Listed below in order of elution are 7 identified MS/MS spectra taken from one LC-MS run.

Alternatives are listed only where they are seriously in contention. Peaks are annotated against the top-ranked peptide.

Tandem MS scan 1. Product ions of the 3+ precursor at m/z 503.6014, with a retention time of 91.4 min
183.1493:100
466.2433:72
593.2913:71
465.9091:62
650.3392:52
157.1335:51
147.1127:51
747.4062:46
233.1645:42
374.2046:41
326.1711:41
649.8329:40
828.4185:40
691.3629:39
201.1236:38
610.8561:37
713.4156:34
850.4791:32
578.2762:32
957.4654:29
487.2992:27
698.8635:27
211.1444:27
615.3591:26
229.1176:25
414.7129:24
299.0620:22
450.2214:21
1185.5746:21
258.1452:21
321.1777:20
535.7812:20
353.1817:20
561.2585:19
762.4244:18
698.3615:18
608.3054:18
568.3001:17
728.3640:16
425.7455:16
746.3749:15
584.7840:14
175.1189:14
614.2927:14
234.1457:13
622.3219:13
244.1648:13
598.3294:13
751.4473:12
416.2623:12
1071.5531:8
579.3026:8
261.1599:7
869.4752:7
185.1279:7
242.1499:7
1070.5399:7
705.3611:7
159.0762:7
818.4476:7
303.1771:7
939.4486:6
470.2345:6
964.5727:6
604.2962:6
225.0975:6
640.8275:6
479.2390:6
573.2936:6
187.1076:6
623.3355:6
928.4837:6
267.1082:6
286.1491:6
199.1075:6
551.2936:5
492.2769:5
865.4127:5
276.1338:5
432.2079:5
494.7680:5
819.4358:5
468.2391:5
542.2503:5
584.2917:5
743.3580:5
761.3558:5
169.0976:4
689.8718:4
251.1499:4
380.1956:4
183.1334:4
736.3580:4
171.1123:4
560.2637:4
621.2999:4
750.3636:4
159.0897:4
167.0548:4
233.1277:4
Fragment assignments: 147.1127 -> y1; 183.1493 -> a2; 211.1444 -> b2; 234.1457 -> y2; 321.1777 -> y3; 326.1711 -> int PID; 380.1956 -> int IEH; 414.7129 -> y7 2+; 432.2079 -> y4-H2O; 450.2214 -> y4; 465.9091 -> y12 3+; 466.2433 -> y12 3+ M+1; 470.2345 -> y8-H2O 2+; 479.2390 -> y8 2+; 535.7812 -> y9 2+; 560.2637 -> y5-H2O; 561.2585 -> y5-NH3; 568.3001 -> int PIDIE; 578.2762 -> y5; 584.2917 -> y10-H2O 2+; 584.7840 -> y10-NH3 2+; 593.2913 -> y10 2+; 640.8275 -> y11-H2O 2+; 649.8329 -> y11 2+; 650.3392 -> y11 2+ M+1; 691.3629 -> y6; 698.3615 -> y12 2+; 698.8635 -> y12 2+ M+1; 705.3611 -> int PIDIEH; 818.4476 -> b7; 828.4185 -> y7; 939.4486 -> y8-H2O; 957.4654 -> y8; 1070.5399 -> y9; 1185.5746 -> y10
First choice: LPIDIEHLQESSK
Probability correct: 0.99
Chemical formula: C66H109N17O23 | Calculated mass: 1507.7882 Da | Protein's organism: Bdellovibrio bacteriovorus | Measured neutral mass: 1507.782 Da | Residues whose order the peaks leave open: none

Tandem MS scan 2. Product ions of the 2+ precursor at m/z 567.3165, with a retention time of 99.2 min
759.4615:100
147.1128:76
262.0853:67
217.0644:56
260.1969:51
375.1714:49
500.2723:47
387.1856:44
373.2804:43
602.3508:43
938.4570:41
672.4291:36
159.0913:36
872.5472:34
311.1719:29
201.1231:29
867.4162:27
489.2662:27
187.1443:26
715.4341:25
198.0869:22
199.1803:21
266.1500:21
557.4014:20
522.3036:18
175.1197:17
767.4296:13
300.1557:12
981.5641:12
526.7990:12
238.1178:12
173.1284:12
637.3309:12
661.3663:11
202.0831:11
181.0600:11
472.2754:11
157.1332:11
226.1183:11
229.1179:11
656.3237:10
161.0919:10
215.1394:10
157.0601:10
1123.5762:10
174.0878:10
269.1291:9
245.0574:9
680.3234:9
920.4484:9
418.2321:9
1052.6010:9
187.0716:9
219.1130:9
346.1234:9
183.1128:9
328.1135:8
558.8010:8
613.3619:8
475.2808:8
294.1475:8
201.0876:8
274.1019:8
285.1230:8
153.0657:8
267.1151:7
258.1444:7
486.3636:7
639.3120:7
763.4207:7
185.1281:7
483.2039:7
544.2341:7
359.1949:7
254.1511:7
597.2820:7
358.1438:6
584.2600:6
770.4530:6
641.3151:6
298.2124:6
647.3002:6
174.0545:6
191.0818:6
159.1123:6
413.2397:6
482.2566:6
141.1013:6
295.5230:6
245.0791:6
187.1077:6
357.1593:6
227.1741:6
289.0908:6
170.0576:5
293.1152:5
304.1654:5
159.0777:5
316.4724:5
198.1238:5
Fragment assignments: 147.1128 -> y1; 198.0869 -> b2-CH4SO; 245.0574 -> b2-NH3; 260.1969 -> y2; 262.0853 -> b2; 274.1019 -> int SDA; 298.2124 -> int AIL; 300.1557 -> int DAI; 311.1719 -> b3-CH4SO; 357.1593 -> b3-H2O; 358.1438 -> b3-NH3; 373.2804 -> y3; 375.1714 -> b3; 387.1856 -> int LSDA; 413.2397 -> int DAIL; 486.3636 -> y4; 557.4014 -> y5; 558.8010 -> parent-NH3 2+; 672.4291 -> y6; 759.4615 -> y7; 872.5472 -> y8
First choice: M[+15.9949]NLSDAILIK
Probability correct: 0.99
Chemical formula: C49H88N12O16S | Calculated mass: 1132.6162 Da | Protein's organism: Bdellovibrio bacteriovorus | Measured neutral mass: 1132.618 Da | Residues whose order the peaks leave open: M1-N2

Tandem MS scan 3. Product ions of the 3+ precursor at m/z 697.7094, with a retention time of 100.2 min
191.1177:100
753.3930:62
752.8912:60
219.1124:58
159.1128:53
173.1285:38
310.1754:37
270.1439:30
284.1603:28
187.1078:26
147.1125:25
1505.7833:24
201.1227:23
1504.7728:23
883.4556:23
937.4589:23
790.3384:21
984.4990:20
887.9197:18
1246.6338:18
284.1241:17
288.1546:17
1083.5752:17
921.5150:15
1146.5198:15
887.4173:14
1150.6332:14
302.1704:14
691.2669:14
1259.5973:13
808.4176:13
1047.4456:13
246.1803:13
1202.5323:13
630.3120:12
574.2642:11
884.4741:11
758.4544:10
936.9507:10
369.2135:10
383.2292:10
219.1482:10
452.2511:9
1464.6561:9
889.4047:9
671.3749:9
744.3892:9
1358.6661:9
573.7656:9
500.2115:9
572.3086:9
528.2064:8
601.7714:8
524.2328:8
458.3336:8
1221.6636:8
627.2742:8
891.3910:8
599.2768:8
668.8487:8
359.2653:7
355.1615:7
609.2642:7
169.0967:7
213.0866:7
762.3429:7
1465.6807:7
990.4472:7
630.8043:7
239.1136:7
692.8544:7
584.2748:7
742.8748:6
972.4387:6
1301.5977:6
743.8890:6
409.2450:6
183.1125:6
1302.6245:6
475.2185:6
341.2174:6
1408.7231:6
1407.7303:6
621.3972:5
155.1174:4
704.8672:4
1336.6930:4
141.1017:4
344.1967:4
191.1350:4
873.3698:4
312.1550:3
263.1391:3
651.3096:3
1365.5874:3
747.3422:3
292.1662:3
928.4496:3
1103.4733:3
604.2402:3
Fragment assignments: 147.1125 -> y1; 159.1128 -> a2; 169.0967 -> b2-H2O; 187.1078 -> b2; 246.1803 -> y2; 270.1439 -> b3-H2O; 284.1241 -> int PAD; 284.1603 -> int TVT-H2O; 288.1546 -> b3; 302.1704 -> int TVT; 355.1615 -> int PADA; 359.2653 -> y3; 369.2135 -> b4-H2O; 458.3336 -> y4; 621.3972 -> y5; 668.8487 -> y11 2+; 743.8890 -> y13-H2O 2+; 744.3892 -> y13-NH3 2+; 752.8912 -> y13 2+; 753.3930 -> y13 2+ M+1; 758.4544 -> y6; 921.5150 -> y7; 1150.6332 -> y9; 1221.6636 -> y10; 1336.6930 -> y11; 1407.7303 -> y12; 1408.7231 -> y12 M+1; 1504.7728 -> y13; 1505.7833 -> y13 M+1
First choice: SVTVTVPADATQYHYVIVK
Probability correct: 0.99
Chemical formula: C96H151N23O29 | Calculated mass: 2090.1048 Da | Protein's organism: Bdellovibrio bacteriovorus | Measured neutral mass: 2090.106 Da | Residues whose order the peaks leave open: S1-V2, V4-V6, T11-Q12
Probably co-isolated: AFVSSDTHYVTPDVYVYK, 3+, precursor 697.67. Ions: 219.1124 -> b2; 310.1754 -> y2; 409.2450 -> y3; 572.3086 -> y4; 671.3749 -> y5; 883.4556 -> y7; 984.4990 -> y8; 1083.5752 -> y9; 1246.6338 -> y10

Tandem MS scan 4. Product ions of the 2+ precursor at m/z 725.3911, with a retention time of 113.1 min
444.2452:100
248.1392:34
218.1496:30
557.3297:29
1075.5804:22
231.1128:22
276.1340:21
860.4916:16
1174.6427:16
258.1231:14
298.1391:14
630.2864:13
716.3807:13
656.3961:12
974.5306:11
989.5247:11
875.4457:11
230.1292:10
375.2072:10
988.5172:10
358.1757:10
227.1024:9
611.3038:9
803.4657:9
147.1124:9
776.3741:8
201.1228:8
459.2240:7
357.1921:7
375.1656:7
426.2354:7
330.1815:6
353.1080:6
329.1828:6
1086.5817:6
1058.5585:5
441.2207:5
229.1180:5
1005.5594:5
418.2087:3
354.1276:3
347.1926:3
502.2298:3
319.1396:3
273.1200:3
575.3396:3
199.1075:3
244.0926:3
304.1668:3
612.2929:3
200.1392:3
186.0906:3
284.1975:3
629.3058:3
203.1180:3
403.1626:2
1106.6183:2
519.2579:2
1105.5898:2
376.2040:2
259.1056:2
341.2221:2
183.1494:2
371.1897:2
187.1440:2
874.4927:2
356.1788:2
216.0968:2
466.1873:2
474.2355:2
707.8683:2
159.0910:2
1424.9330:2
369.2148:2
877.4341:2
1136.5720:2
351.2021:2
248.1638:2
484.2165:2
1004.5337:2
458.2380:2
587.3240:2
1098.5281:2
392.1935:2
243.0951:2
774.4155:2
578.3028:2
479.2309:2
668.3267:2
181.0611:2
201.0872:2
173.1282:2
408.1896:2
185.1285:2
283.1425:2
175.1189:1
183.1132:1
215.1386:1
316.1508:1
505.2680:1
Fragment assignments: 147.1124 -> y1; 199.1075 -> int PE-CO; 200.1392 -> y2-H2O; 201.0872 -> int EA; 201.1228 -> y2-NH3; 216.0968 -> int TN; 218.1496 -> y2; 227.1024 -> int PE; 248.1392 -> a2; 258.1231 -> b2-H2O; 259.1056 -> b2-NH3; 273.1200 -> int TNG; 276.1340 -> b2; 298.1391 -> int PEA; 304.1668 -> int GFV; 319.1396 -> int NGF; 329.1828 -> y3-H2O; 347.1926 -> y3; 357.1921 -> b3-H2O; 358.1757 -> b3-NH3; 418.2087 -> int NGFV; 426.2354 -> y4-H2O; 444.2452 -> y4; 458.2380 -> b4-H2O; 459.2240 -> b4-NH3; 557.3297 -> y5; 629.3058 -> b6-H2O; 630.2864 -> b6-NH3; 656.3961 -> y6; 716.3807 -> parent-H2O 2+; 776.3741 -> b7-H2O; 803.4657 -> y7; 860.4916 -> y8; 875.4457 -> b8-H2O; 974.5306 -> y9; 988.5172 -> b9-H2O; 989.5247 -> b9-H2O M+1; 1058.5585 -> y10-NH3; 1075.5804 -> y10; 1174.6427 -> y11
First choice: QFVTNGFVLPEAK
Probability correct: 0.99
Chemical formula: C68H104N16O19 | Calculated mass: 1448.7664 Da | Protein's organism: Bdellovibrio bacteriovorus | Measured neutral mass: 1448.768 Da | Residues whose order the peaks leave open: Q1-F2

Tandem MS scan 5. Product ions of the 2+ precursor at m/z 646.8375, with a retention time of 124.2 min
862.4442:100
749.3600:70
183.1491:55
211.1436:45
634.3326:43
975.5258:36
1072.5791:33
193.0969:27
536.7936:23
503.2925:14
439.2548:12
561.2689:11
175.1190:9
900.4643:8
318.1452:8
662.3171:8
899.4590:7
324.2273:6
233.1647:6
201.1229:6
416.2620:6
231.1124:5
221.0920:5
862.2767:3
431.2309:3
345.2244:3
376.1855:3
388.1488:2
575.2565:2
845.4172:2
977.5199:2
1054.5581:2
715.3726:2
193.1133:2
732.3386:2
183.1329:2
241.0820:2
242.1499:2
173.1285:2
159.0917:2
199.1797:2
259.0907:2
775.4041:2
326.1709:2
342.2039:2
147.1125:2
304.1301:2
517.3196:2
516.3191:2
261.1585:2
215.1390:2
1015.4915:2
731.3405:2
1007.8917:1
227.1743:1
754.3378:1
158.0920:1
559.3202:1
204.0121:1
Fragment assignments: 158.0920 -> y1-NH3; 175.1190 -> y1; 183.1491 -> int PL-CO; 193.0969 -> a2; 199.1797 -> int LL-CO; 211.1436 -> int PL; 221.0920 -> b2; 227.1743 -> int LL; 242.1499 -> int AGL; 318.1452 -> b3; 324.2273 -> int PLL; 342.2039 -> int LLD; 345.2244 -> y3; 416.2620 -> y4; 431.2309 -> b4; 439.2548 -> int PLLD; 503.2925 -> y5; 536.7936 -> y10 2+; 634.3326 -> y6; 732.3386 -> y7-NH3; 749.3600 -> y7; 845.4172 -> y8-NH3; 862.4442 -> y8; 975.5258 -> y9; 1072.5791 -> y10
First choice: GYPLLDMSAGLR
Probability correct: 0.99
Chemical formula: C57H93N15O17S | Calculated mass: 1291.6595 Da | Protein's organism: Bdellovibrio bacteriovorus | Measured neutral mass: 1291.660 Da | Residues whose order the peaks leave open: G1-Y2, G10-L11

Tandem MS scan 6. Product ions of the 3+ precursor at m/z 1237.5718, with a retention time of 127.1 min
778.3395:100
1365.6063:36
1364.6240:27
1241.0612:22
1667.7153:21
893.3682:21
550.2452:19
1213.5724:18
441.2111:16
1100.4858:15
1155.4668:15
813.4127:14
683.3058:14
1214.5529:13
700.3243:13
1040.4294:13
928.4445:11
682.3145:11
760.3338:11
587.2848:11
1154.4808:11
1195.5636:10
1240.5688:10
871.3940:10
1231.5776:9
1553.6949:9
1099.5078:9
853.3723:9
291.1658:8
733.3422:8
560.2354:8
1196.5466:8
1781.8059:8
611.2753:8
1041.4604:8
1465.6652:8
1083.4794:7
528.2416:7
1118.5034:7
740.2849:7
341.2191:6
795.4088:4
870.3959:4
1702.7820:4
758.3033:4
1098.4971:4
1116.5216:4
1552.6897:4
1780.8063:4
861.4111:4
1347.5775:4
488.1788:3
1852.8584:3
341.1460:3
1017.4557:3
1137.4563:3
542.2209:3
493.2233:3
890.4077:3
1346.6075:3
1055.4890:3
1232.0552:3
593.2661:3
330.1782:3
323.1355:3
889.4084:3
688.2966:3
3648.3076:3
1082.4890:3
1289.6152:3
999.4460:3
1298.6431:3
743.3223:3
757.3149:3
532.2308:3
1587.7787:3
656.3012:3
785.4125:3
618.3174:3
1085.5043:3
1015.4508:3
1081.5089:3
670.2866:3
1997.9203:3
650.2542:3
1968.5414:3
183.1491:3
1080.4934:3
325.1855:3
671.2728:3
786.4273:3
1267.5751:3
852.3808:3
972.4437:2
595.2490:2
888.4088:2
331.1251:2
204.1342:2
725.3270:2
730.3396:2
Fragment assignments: 204.1342 -> y2; 291.1658 -> y3; 325.1855 -> int PLN; 330.1782 -> a3; 331.1251 -> int QSD; 341.1460 -> y7 2+; 441.2111 -> int PTGGQ; 488.1788 -> int PMGSD; 493.2233 -> y5; 528.2416 -> int PTGGQS; 532.2308 -> y6-H2O; 542.2209 -> b5-H2O; 550.2452 -> y6; 560.2354 -> b5; 587.2848 -> int PLNFD; 670.2866 -> b6-H2O; 671.2728 -> b6-NH3; 688.2966 -> b6; 733.3422 -> y14 2+; 757.3149 -> b7-H2O; 758.3033 -> b7-NH3; 760.3338 -> y8-H2O; 778.3395 -> y8; 870.3959 -> b8-H2O; 871.3940 -> b8-NH3; 888.4088 -> b8; 893.3682 -> y9; 999.4460 -> b9-H2O; 1017.4557 -> b9; 1040.4294 -> y10; 1100.4858 -> b10-H2O; 1118.5034 -> b10; 1137.4563 -> y11-NH3; 1154.4808 -> y11; 1213.5724 -> b11-H2O; 1214.5529 -> b11-NH3; 1231.5776 -> b11; 1232.0552 -> y25-NH3 2+; 1240.5688 -> y25 2+; 1241.0612 -> y25 2+ M+1; 1267.5751 -> y12; 1346.6075 -> y13-H2O; 1347.5775 -> y13-NH3; 1364.6240 -> y13; 1465.6652 -> y14; 1552.6897 -> y15; 1667.7153 -> y16; 1780.8063 -> y17; 1781.8059 -> y17 M+1
First choice: QTQSDQSIETLPTGGQSTAIDSTPLNFDPMGSDSGK
Probability correct: 0.99
Chemical formula: C153H244N42O63S | Calculated mass: 3709.6901 Da | Protein's organism: Bdellovibrio bacteriovorus | Measured neutral mass: 3709.694 Da | Residues whose order the peaks leave open: Q1-D5, S7-I8, P12-A19, S32-D33, G35-K36

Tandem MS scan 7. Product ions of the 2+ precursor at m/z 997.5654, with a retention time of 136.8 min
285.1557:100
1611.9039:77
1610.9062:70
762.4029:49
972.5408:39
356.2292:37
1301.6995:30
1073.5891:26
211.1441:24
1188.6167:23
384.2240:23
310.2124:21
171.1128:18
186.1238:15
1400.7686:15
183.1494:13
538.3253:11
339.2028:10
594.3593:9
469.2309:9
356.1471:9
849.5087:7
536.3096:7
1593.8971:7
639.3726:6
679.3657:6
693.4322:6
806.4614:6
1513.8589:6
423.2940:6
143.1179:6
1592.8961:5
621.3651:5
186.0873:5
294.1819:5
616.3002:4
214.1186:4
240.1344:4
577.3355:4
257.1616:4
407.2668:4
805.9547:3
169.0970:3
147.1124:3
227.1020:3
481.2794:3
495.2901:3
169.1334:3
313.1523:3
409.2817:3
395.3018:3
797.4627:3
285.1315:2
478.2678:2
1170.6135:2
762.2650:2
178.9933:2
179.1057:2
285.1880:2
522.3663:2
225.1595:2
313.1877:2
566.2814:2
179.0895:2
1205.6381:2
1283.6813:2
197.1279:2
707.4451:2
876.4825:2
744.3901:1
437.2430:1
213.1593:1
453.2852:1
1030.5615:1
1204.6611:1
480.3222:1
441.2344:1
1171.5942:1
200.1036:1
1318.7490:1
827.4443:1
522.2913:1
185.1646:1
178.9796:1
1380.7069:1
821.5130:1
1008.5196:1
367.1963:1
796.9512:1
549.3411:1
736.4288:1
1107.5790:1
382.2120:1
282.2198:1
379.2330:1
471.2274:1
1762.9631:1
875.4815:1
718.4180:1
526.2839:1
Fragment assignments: 143.1179 -> a2; 147.1124 -> y1; 169.1334 -> int VP-CO; 171.1128 -> b2; 183.1494 -> int PL-CO; 185.1646 -> int LV-CO; 186.0873 -> int AN; 186.1238 -> int NV-CO; 197.1279 -> int VP; 211.1441 -> int PL; 213.1593 -> int LV; 214.1186 -> int NV; 227.1020 -> int PE; 257.1616 -> a3; 285.1557 -> b3; 294.1819 -> y2; 310.2124 -> int VPL; 356.1471 -> int PEE; 356.2292 -> a4; 367.1963 -> b4-NH3; 382.2120 -> int ANVP; 384.2240 -> b4; 407.2668 -> y3; 409.2817 -> int VPLV; 423.2940 -> int PLVL; 437.2430 -> int PLPE; 453.2852 -> a5; 469.2309 -> int LPEE; 481.2794 -> b5; 536.3096 -> y4; 538.3253 -> int PLVLD; 566.2814 -> int PLPEE; 577.3355 -> b6-NH3; 594.3593 -> b6; 616.3002 -> int PEELF; 639.3726 -> int PLVLDT; 679.3657 -> int PLPEEL; 693.4322 -> b7; 744.3901 -> y6-H2O; 762.4029 -> y6; 796.9512 -> y14-H2O 2+; 805.9547 -> y14 2+; 806.4614 -> y14 2+ M+1; 875.4815 -> y7; 972.5408 -> y8; 1073.5891 -> y9; 1170.6135 -> y10-H2O; 1171.5942 -> y10-NH3; 1188.6167 -> y10; 1283.6813 -> y11-H2O; 1301.6995 -> y11; 1400.7686 -> y12; 1513.8589 -> y13; 1592.8961 -> y14-H2O; 1593.8971 -> y14-H2O M+1; 1610.9062 -> y14; 1611.9039 -> y14 M+1
First choice: VANVPLVLDTPLPEELFK
Probability correct: 0.99
Chemical formula: C94H152N20O27 | Calculated mass: 1993.1136 Da | Protein's organism: Bdellovibrio bacteriovorus | Measured neutral mass: 1993.116 Da | Residues whose order the peaks leave open: V1-A2, P13-E14

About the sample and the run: Proteins were proteolysed with trypsin. Fragmentation method: HCD.